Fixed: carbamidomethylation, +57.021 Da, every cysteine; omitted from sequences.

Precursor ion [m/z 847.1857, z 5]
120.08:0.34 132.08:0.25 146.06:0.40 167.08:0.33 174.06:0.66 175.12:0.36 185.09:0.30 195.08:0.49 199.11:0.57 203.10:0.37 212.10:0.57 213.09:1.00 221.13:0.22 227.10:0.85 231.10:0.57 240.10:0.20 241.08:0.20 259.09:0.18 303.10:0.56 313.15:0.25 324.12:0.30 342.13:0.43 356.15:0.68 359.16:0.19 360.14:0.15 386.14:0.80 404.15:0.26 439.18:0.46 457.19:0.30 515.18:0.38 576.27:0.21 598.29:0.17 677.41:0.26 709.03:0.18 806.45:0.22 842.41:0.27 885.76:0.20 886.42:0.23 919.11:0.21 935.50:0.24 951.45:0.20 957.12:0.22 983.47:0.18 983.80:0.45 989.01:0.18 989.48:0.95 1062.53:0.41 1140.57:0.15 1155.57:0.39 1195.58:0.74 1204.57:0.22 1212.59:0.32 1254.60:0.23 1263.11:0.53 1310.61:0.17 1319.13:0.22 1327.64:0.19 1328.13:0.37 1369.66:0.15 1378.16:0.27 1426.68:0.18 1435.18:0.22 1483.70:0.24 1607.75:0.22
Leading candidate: [+28.0313]-M[+15.9949]ETEQPEETFPNTETNGEFGK[+28.0313]RPAEDMEEEQAFK[+28.0313]R
Probability: 40%
Alternative assignments: other (confidence 60%)
Observed mass: 4230.892 Da
Explained peaks: y1 (175.12), y5 (677.41), y6 (806.45), y7 (935.50), y9 (1195.58), y9 2+ (598.29), y10 (1310.61), y13 (1607.75), y16 2+ (989.01), y17 2+ (1062.53), y19 2+ (1155.57), y20 2+ (1212.59), y21 2+ (1263.11), y21 3+ (842.41), y22 2+ (1327.64), y23 2+ (1378.16), y23 3+ (919.11), y24 2+ (1435.18), y24 3+ (957.12), y25 2+ (1483.70), y25 3+ (989.48), y21-NH3 2+ (1254.60), y22-NH3 2+ (1319.13), y23-NH3 2+ (1369.66), y24-NH3 2+ (1426.68), internal PNT (313.15), internal ETE-H2O (342.13), internal PEE (356.15), internal TEQ (359.16), internal ETE (360.14), internal PEET (457.19), immonium F (120.08), y22 2+ 13C (1328.13)

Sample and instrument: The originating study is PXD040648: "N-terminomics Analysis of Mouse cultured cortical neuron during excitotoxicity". The biological material was derived from Mus musculus. Sample conditions: strain: C57BL/6; material: primary cortical neurons (embryonic, 7 days in vitro); medium: neurobasal medium with B27; extract: N-terminal peptide enrichment (TAILS); fraction: fraction 1. Protease for the digest: trypsin. Fragmentation was carried out by HCD, with LTQ Orbitrap as the instrument.